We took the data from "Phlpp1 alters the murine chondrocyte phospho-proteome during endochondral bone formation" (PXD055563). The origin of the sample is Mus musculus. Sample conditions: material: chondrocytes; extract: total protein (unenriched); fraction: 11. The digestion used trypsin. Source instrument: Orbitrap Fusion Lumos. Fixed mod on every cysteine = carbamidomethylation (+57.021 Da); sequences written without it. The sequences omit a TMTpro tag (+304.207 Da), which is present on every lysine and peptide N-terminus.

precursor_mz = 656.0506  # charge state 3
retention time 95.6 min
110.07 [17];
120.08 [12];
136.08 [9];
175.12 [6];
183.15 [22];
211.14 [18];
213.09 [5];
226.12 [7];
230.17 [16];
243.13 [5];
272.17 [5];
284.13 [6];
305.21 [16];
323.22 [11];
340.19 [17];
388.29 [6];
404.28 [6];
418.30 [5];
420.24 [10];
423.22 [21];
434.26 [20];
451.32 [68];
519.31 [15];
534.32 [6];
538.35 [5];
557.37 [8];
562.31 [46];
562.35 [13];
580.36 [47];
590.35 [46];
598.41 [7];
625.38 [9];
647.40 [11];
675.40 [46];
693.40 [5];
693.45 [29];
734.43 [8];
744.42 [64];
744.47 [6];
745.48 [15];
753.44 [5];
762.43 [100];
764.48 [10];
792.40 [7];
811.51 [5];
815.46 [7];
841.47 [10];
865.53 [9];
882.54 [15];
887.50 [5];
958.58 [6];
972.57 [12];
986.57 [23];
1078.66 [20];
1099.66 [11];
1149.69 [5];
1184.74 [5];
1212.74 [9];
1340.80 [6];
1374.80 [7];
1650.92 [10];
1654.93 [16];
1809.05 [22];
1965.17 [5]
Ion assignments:
* 451.32 = y1
* 580.36 = y2
* 693.45 = y3
* 764.48 = y4
* 865.53 = y5
* 434.26 = b1
* 562.31 = b2
* 675.40 = b3
* 762.43 = b4
* 972.57 = b6
* 562.35 = y2-H2O
* 744.42 = b4-H2O
* 841.47 = b5-H2O
* 534.32 = a2
* 647.40 = a3
* 734.43 = a4
* 183.15 = int. PL-CO
* 211.14 = int. PL
* 243.13 = int. LE
* 340.19 = int. PLE
* 305.21 = tag ion
What it could be:
  EQISPLETALEK (99%)
PTMs: only the fixed ones
Formula: C75[13C]14H150N16[15N]4O28
Error: +1.0 ppm
Intensity explained: 56%
Cleavages seen: 10 of 11
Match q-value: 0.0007
Source protein: DNA repair protein RAD50 (Rad50, P70388)
Protein positions: 910-921
Neutral mass: 1965.130 Da
Likely interfering peptide: RIPWELLQSSK, 3+, precursor 655.73. Ions: y2 538.35, y3 625.38, y4 753.44, b5 986.57, b6 1099.66, b7 1212.74, b8 1340.80